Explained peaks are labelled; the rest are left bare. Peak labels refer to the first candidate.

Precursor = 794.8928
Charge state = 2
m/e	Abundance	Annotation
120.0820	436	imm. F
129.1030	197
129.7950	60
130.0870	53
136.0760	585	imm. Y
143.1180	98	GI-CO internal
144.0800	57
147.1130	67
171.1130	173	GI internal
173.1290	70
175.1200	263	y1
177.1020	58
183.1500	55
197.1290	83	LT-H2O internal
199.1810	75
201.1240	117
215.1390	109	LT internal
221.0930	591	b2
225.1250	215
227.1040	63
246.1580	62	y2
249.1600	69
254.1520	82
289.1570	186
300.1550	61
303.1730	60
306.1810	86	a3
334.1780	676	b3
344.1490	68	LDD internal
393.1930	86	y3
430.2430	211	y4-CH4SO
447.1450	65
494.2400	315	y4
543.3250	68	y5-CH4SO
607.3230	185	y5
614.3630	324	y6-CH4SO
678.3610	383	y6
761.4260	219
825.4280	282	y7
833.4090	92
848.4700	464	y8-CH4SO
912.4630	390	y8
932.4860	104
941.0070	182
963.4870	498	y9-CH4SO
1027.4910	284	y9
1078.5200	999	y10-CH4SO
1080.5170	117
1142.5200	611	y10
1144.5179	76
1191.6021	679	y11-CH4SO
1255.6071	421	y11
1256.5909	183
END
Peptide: YGILDDSFALTM[Oxidation]AR
Certainty: very high
Modifications: oxidation on M12; Theoretical neutral mass: 1587.7603 Da; Mass error: +6.8 ppm; Cleavages seen: 12 of 13; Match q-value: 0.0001; Precursor neutral mass: 1587.771 Da; Order taken from the database: Y1-G2

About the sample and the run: Source species: Arabidopsis thaliana. The sample: strain: Col-0; genotype: wild type; material: seedlings (cotyledons); treatment: none (no lincomycin); time: 6 days after sowing; extract: soluble protein fraction. Proteolysis was carried out with trypsin. For these measurements the instrument was Q Exactive.